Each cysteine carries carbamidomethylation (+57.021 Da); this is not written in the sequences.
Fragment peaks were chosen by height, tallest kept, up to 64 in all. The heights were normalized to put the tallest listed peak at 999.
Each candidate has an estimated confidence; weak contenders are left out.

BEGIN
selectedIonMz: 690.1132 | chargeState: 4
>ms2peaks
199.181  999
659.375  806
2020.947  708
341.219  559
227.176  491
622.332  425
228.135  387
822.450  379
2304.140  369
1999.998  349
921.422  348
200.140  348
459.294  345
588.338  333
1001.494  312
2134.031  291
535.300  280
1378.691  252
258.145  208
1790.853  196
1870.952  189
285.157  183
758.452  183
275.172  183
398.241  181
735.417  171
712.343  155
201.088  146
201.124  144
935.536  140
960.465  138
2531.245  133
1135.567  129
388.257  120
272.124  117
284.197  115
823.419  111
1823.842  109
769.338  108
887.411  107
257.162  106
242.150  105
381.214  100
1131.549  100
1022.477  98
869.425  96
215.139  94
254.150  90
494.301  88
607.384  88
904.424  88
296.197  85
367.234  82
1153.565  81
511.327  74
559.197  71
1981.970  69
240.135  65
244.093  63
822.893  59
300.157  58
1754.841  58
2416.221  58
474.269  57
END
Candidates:
  LLNLGLITESQAHTLEDEVAEALQK with a sodium ion in place of a proton (+21.982 Da) (unlocalised): high
From protein: Secretogranin-3 (Scg3, P47867)
Protein positions: 178-202
Taxon: Mus musculus
Peaks accounted for: a2 = 199.181, y6 = 659.375, y18 = 2020.947, b3 = 341.219, b2 = 227.176, int(LN) = 228.135, y21 = 2304.140, b18 = 1999.998, int(LN-CO) = 200.140, y4 = 459.294, y5 = 588.338, y19 = 2134.031, y2-NH3 = 258.145, y16 = 1790.853, b17 = 1870.952, int(NLG) = 285.157, y2 = 275.172, int(LNLG) = 398.241, int(AE) = 201.088, y23 = 2531.245, y3 = 388.257, int(AEA) = 272.124, int(LGL) = 284.197, y16-NH3++ = 887.411, y2-H2O = 257.162, int(LQ) = 242.150, int(IT) = 215.139, b5-NH3 = 494.301, b6-NH3 = 607.384, b5 = 511.327, int(EVA) = 300.157

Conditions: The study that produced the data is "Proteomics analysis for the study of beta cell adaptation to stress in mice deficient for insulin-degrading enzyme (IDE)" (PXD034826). The sample was obtained from Mus musculus. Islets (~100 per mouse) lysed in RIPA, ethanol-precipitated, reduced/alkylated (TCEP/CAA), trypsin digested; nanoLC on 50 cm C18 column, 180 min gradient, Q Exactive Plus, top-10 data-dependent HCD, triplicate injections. Sample conditions: strain: NOD; material: pancreatic islets. The proteins had been digested by trypsin. Fragment m/z values are singly charged equivalents where a charge could be assigned, and as recorded otherwise.